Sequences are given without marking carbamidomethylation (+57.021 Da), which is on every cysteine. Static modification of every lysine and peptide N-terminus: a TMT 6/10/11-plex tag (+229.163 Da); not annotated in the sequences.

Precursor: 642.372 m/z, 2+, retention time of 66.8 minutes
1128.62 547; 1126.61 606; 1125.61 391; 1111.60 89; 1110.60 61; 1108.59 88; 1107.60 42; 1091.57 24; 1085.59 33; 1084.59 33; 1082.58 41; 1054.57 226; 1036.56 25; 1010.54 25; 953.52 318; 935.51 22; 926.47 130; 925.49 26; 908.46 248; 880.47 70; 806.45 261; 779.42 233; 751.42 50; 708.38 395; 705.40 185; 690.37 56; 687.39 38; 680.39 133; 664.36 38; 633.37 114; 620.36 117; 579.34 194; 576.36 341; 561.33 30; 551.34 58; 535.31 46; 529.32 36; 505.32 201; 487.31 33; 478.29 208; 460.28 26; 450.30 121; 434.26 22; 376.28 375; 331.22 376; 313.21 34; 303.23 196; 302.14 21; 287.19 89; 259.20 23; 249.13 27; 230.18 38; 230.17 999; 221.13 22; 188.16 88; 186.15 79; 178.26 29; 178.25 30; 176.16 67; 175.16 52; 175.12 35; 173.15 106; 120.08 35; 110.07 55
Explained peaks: 376.28 y1; 505.32 y2; 576.36 y3; 705.40 y4; 806.45 y5; 953.52 y6; 331.22 b1; 478.29 b2; 579.34 b3; 708.38 b4; 779.42 b5; 908.46 b6; 487.31 y2-H2O; 687.39 y4-H2O; 935.51 y6-H2O; 460.28 b2-H2O; 561.33 b3-H2O; 690.37 b4-H2O; 303.23 a1; 450.30 a2; 551.34 a3; 680.39 a4; 751.42 a5; 880.47 a6; 633.37 parent-H2O++; 221.13 int FT-CO; 249.13 int FT; 302.14 int TEA; 120.08 imm. F; 230.17 whole tag
Plausible peptides:
- TFTEAEK, probability 99%
PTMs: only the fixed ones; Share of listed intensity explained: 61%; Bond coverage: 6 of 6; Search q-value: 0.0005; Termini: one end was not made by the enzyme; Residues whose order the peaks leave open: none

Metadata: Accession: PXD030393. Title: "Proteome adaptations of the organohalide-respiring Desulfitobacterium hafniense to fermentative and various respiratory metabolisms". The origin of the sample is Desulfitobacterium hafniense DCB-2. Desulfitobacterium hafniense strain DCB-2 was grown in six conditions (pyruvate fermentation and five respiratory combinations of electron donors: pyruvate, lactate, H2; and acceptors: fumarate, the organohalide 3-chloro-4-hydroxyphenylacetate) to identify proteins linked to each energy metabolism. Triplicate cultures (18 samples) were split over two TMT10plex sets with a pooled bridge channel, each set fractionated into 12 OFF-Gel fractions. The sample: strain: DCB-2; material: cells; extract: OFF-Gel peptide fraction; fraction: 02. Digest: trypsin. For these measurements the instrument was Orbitrap Fusion Lumos and fragmentation was done by HCD.